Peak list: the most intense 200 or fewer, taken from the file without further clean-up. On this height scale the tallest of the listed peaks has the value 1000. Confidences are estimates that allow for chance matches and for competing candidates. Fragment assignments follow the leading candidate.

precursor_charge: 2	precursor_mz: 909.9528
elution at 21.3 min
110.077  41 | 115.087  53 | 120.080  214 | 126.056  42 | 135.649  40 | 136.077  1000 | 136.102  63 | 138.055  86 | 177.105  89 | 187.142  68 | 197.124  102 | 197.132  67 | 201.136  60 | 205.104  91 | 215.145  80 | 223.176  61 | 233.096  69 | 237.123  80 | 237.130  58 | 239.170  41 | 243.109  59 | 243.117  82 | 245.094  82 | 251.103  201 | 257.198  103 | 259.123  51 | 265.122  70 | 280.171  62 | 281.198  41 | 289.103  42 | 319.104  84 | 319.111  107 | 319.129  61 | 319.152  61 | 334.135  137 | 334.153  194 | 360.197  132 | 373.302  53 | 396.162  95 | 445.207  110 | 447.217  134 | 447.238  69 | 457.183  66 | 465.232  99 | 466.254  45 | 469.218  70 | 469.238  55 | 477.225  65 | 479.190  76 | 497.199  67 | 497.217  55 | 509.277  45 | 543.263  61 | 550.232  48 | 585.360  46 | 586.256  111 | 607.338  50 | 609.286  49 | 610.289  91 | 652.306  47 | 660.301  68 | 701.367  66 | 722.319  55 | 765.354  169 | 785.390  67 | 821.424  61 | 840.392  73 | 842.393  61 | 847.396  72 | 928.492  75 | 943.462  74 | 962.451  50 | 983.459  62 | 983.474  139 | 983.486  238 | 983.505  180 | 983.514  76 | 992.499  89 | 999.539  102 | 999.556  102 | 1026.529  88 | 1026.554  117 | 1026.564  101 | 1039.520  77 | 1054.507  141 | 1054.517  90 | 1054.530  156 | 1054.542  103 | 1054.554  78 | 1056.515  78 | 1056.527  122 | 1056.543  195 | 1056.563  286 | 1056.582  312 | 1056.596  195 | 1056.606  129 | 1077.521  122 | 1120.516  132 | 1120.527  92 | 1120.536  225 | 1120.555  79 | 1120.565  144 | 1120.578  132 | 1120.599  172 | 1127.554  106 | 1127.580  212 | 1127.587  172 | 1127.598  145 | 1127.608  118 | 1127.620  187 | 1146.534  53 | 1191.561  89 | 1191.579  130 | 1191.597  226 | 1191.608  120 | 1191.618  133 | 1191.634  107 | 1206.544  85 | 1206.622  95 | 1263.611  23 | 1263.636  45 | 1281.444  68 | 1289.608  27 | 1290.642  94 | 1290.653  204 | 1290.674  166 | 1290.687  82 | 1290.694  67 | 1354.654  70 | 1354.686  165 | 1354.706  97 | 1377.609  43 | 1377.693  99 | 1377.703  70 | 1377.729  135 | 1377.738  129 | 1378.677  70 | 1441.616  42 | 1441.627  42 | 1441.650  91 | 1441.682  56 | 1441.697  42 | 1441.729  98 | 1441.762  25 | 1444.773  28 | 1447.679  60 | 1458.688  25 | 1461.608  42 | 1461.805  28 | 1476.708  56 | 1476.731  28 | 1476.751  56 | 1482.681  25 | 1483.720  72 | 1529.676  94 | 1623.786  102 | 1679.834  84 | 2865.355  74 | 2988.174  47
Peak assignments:
- y7, 765.35
- y9, 992.50
- y11, 1120.56
- y12, 1191.60
- y13, 1354.65
- y14, 1441.68
- b4, 465.23
- b9, 983.49
- b10, 1054.53
- b14, 1483.72
- y9-CH4SO, 928.49
- y10-CH4SO, 999.54
- y11-CH4SO, 1056.56
- y12-CH4SO, 1127.60
- y13-CH4SO, 1290.65
- y14-CH4SO, 1377.69
- b2-H2O, 197.13
- b3-H2O, 360.20
- b4-H2O, 447.22
- b5-H2O, 610.29
- b16-CH4SO, 1623.79
- a2, 187.14
- a10, 1026.53
- int(GQG), 243.11
- Imm-F, 120.08
- Imm-Y, 136.08
Ranked matches:
1) ITYSYAGARAPM[Oxidation]GQGFL: 0.90
Modifications: oxidation on M12; Theoretical neutral mass: 1817.8771 Da; Mass error: +7.7 ppm; Explained intensity: 26%; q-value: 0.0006; Organism: Homo sapiens; Neutral mass: 1817.891 Da; Order taken from the database: I1-Y3, G7-A8, P11-Q14, G15-L17

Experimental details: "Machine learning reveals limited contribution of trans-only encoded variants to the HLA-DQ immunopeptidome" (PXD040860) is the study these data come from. Sample organism: Homo sapiens. The experiment did not involve protease digestion of the sample. Acquisition instrument: TripleTOF 5600.